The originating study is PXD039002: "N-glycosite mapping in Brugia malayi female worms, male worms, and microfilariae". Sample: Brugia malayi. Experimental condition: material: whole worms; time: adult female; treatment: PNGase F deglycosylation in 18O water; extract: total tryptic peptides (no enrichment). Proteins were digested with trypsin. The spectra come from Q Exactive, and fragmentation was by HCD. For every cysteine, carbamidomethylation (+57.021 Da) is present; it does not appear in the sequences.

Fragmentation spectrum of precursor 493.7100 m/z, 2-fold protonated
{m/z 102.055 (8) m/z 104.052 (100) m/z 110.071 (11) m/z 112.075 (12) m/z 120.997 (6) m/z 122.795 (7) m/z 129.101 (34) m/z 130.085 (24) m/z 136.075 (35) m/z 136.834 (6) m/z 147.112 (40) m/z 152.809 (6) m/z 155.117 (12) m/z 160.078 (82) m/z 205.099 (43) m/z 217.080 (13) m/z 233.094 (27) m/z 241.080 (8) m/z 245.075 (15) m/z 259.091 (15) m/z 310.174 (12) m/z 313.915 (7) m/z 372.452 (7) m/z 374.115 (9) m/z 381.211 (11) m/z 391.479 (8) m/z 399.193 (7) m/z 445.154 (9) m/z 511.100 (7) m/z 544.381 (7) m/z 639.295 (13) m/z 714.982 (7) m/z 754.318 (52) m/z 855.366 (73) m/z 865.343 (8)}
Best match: MTDEEAYK
Confidence: 0.99
Lower-ranked matches: n/a
PTMs: none
Elemental formula: C41H63N9O17S
Mass error: -0.8 ppm
Intensity explained: 73%
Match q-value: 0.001
From protein: proteasome endopeptidase complex (bma-pbs-5, A0A0H5S712)
Protein positions: 209-216
Protein's organism: Brugia malayi
Stretches of unproven order: none
Peak labels: 147.112 y1; 310.174 y2; 381.211 y3; 639.295 y5; 754.318 y6; 855.366 y7; 233.094 b2; 129.101 y1-H2O; 130.085 y1-NH3; 205.099 a2; 217.080 int TD; 241.080 int EE-H2O; 245.075 int DE; 259.091 int EE; 374.115 int DEE; 445.154 int DEEA; 102.055 imm E; 104.052 imm M; 136.075 imm Y